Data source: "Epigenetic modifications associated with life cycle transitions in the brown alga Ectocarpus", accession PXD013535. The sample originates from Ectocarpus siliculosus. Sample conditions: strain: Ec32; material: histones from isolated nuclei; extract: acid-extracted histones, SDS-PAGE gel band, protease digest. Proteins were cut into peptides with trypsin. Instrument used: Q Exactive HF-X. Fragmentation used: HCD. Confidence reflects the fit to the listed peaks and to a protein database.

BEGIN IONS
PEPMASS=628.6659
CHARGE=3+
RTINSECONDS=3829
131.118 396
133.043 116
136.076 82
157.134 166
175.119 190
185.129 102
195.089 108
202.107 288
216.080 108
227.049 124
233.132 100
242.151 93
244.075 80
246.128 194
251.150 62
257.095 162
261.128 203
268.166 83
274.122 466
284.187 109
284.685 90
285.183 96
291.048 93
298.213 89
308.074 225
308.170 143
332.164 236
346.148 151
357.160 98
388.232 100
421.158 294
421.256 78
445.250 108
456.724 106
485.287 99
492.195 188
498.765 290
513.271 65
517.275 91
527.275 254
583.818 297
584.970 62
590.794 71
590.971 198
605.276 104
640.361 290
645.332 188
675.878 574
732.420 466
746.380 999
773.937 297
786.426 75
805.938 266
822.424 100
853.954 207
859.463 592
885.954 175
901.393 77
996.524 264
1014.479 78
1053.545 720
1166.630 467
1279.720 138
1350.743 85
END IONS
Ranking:
* IC(cam)M(ox)LAILGHITQENVR - very high
Calculated monoisotopic mass: 1882.9757 Da
Error: +0.1 ppm
Share of listed intensity explained: 80%
Backbone bonds with an ion: 14 of 15
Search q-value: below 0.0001
Order not shown by the fragments: N14-V15
Assignments:
| m/z | ion |
|---|---|
| 746.38 | y6 |
| 1053.55 | y9 |
| 859.46 | y7 |
| 675.88 | y12²⁺ |
| 1166.63 | y10 |
| 274.12 | b2 |
| 732.42 | y13²⁺ |
| 773.94 | y14-CH4SO²⁺ |
| 583.82 | y10²⁺ |
| 421.16 | b3 |
| 640.36 | y11²⁺ |
| 498.77 | y8²⁺ |
| 805.94 | y14²⁺ |
| 996.52 | y8 |
| 527.28 | y9²⁺ |
| 332.16 | int M(ox)LA |
| 308.07 | int C(cam)M(ox) |
| 853.95 | y15-CH4SO²⁺ |
| 261.13 | int M(ox)L |
| 590.97 | y15³⁺ |
| 246.13 | a2 |
| 175.12 | y1 |
| 492.20 | int C(cam)M(ox)LA |
| 645.33 | y5 |
| 885.95 | y15²⁺ |
| 157.13 | int LA-CO |
| 308.17 | int LGH |
| 1279.72 | y11 |
| 133.04 | Imm-C(cam) |
| 195.09 | int GH |
| 445.25 | int M(ox)LAI |
| 605.28 | b5 |
| 185.13 | int LA |
| 233.13 | int M(ox)L-CO |
| 388.23 | y3 |
| 357.16 | b3-CH4SO |
| 517.28 | y4 |
| 298.21 | int LAI |
| 1350.74 | y12 |
| 421.26 | int ILGH |
| 513.27 | b9²⁺ |
| 251.15 | int HI |